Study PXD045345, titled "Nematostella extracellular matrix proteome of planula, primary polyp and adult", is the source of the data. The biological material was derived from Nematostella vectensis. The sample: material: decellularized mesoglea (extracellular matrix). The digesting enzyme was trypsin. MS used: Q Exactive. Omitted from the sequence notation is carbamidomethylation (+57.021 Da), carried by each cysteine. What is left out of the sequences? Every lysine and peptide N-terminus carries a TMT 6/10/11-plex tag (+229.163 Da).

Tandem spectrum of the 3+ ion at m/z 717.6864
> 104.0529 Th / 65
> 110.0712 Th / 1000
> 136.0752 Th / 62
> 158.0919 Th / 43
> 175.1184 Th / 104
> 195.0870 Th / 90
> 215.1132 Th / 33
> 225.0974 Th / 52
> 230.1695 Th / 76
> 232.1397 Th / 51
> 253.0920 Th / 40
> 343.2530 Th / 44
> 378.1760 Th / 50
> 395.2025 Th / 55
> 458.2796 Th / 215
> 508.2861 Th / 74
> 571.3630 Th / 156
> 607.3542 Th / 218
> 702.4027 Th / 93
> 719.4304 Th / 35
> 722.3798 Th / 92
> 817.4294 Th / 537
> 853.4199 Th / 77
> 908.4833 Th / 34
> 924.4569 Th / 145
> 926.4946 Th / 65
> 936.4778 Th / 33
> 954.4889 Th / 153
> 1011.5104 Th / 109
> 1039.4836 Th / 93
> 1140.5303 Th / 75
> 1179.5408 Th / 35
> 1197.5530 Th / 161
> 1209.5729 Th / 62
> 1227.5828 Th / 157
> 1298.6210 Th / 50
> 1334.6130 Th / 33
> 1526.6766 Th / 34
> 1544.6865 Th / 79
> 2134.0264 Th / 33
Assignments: 110.0712 -> imm H, 817.4294 -> b5, 607.3542 -> y5, 458.2796 -> b2, 1197.5530 -> y11, 1227.5828 -> b9, 571.3630 -> b3, 954.4889 -> b6, 924.4569 -> y8, 1011.5104 -> b7, 175.1184 -> y1, 1039.4836 -> y9, 702.4027 -> b4, 722.3798 -> y6, 195.0870 -> int HG, 1544.6865 -> b12, 853.4199 -> y7, 230.1695 -> whole tag, 1140.5303 -> y10, 508.2861 -> y4, 104.0529 -> imm M, 926.4946 -> a6, 136.0752 -> imm Y, 1209.5729 -> b9-H2O, 395.2025 -> y3, 225.0974 -> int DH-CO, 232.1397 -> y2, 378.1760 -> y3-NH3, 1298.6210 -> b10, 343.2530 -> b1, 158.0919 -> y1-NH3, 253.0920 -> int DH, 1179.5408 -> y11-H2O, 1526.6766 -> b12-H2O, 1334.6130 -> y12, 936.4778 -> b6-H2O, 215.1132 -> y2-NH3
Rank 1: LDLMDHGTDAMDVLYGR
Estimated probability: 0.99
Modified residues: only the fixed ones; Chemical formula: C89[13C]4H148N23[15N]O30S2; Share of listed intensity explained: 98%; Bonds covered: 16 of 16; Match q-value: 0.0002; Organism: Nematostella vectensis; Neutral mass: 2150.037 Da; Residues the ladder does not order: none